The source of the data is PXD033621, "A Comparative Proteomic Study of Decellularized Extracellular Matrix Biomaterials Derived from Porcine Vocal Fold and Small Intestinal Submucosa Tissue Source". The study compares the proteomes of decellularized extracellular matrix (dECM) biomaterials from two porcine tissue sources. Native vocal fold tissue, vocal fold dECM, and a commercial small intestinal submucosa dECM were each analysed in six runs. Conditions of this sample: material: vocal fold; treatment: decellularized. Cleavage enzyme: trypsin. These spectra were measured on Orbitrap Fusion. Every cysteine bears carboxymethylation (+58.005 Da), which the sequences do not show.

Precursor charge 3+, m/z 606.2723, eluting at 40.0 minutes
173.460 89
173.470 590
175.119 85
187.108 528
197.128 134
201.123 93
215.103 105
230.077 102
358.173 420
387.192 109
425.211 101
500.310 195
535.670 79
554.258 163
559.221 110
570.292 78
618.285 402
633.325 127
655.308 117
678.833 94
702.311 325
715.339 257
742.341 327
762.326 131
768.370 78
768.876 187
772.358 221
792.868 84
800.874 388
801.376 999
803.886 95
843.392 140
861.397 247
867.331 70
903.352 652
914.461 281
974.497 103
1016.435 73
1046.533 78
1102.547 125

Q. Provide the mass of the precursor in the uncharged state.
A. Neutral mass: 1815.795 Da; formula: (m/z − 1.00728) × 3.

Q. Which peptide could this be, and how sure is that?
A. ISRDDDVICSTEYSR
Confidence: 99%

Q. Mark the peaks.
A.
  175.119 y(1)
  201.123 b(2)
  425.211 y(3)
  554.258 y(4)
  655.308 y(5)
  702.311 b(6)
  742.341 y(6)
  801.376 b(7)
  903.352 y(7)
  914.461 b(8)
  1016.435 y(8)

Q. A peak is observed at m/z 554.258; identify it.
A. mz=554.258; ion=y(4); description=the last 4 residues (EYSR), charge 1+